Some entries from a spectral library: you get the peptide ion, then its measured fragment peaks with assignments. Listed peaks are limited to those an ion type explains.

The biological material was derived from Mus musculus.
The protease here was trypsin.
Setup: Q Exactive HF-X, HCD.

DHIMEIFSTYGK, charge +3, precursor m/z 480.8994
120.081=1.00 [immonium F] 129.102=0.14 [y1-H2O] 136.076=0.10 [immonium Y] 147.113=0.10 [y1] 204.134=0.24 [y2] 253.093=0.36 [b2] 366.177=0.38 [b3] 367.197=0.22 [y3]
468.245=0.12 [y4] 497.217=0.16 [b4] 537.266=0.04 [y5-H2O] 555.277=0.37 [y5] 598.264=0.05 [a5] 626.260=0.46 [b5] 684.334=0.04 [y6-H2O] 702.345=0.19 [y6]
711.349=0.03 [a6] 739.343=0.12 [b6] 815.428=0.01 [y7]
ID confidence: confident

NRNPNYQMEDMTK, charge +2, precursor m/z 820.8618
129.103=0.58 [y1-H2O] 130.087=0.39 [y1-NH3] 136.076=0.09 [immonium Y] 147.113=0.74 [y1] 230.151=0.25 [y2-H2O] 248.161=0.90 [y2] 254.125=0.28 [b2-NH3] 271.151=0.33 [b2]
348.125=0.05 [int. DMT] 357.202=0.07 [a3] 376.117=0.19 [int. MED] 379.202=0.60 [y3] 385.195=0.37 [b3] 435.699=0.04 [b7-NH3++] 444.209=0.05 [b7++] 494.228=0.39 [y4]
504.176=0.09 [int. QMED] 509.733=0.07 [b8++] 596.289=0.20 [b5] 623.265=0.11 [y5] 631.768=0.16 [b10++] 754.313=0.22 [y6] 759.356=0.36 [b6] 812.353=0.50 [precursor-NH3++]
1018.449=0.18 [b8] 1045.430=0.07 [y8] 1119.497=0.08 [a9] 1147.498=0.29 [b9] 1256.542=0.19 [y10] 1262.525=1.00 [b10] 1370.585=0.09 [y11] 1393.565=0.32 [b11]
1466.613=0.13 [a12] 1494.599=0.15 [b12]
ID confidence: confident

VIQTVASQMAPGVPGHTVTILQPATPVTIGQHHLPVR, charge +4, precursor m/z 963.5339
270.146=0.18 [int. PAT] 272.162=0.06 [int. TVA] 287.134=0.10 [int. ASQ] 311.171=0.13 [int. GVPG] 325.187=0.14 [int. APGV] 341.220=0.31 [b3] 347.138=0.14 [int. SQM] 371.240=0.40 [y3]
418.173=0.14 [int. ASQM] 424.256=0.50 [b4-H2O] 442.267=0.29 [b4] 484.325=0.15 [y4] 492.259=0.11 [int. PGHTV] 523.324=0.44 [b5-H2O] 541.336=0.17 [b5] 579.332=0.08 [y10++]
594.366=0.09 [b6-H2O] 612.378=0.12 [b6] 677.391=0.52 [y12++] 727.917=0.19 [y13++] 758.448=0.12 [y6] 811.960=0.74 [y15++] 857.153=0.43 [y24+++] 941.535=0.58 [y27+++]
1039.600=0.16 [y19++] 1157.667=0.19 [y10] 1285.227=0.64 [y24++] 1353.777=1.00 [y12] 1411.795=0.54 [y27++] 1454.839=0.22 [y13] 1525.863=0.09 [y14] 1622.915=0.82 [y15]
1750.993=0.11 [y16] 1864.042=0.07 [y17]
ID confidence: confident